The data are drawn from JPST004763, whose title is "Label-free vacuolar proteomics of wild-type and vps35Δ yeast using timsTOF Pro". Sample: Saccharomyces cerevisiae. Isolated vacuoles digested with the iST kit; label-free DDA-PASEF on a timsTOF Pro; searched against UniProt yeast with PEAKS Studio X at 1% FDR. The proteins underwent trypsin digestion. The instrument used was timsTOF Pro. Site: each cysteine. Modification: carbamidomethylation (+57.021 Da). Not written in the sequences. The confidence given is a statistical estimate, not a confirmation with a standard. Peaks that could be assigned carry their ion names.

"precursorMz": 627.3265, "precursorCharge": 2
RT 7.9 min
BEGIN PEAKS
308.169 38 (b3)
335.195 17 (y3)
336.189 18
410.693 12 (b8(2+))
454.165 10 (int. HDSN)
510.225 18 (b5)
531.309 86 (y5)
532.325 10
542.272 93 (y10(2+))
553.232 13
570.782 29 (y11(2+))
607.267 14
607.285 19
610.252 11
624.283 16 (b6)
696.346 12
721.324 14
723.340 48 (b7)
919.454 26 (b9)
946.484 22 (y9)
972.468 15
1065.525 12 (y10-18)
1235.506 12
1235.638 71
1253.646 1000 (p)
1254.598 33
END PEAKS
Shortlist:
* LGHDSNVPVSTK (99%)
Mods: none
Error: -2.2 ppm
Bond coverage: 8 of 11
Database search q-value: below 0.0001
Source protein: Uncharacterized protein YHR202W (YHR202W, P38887)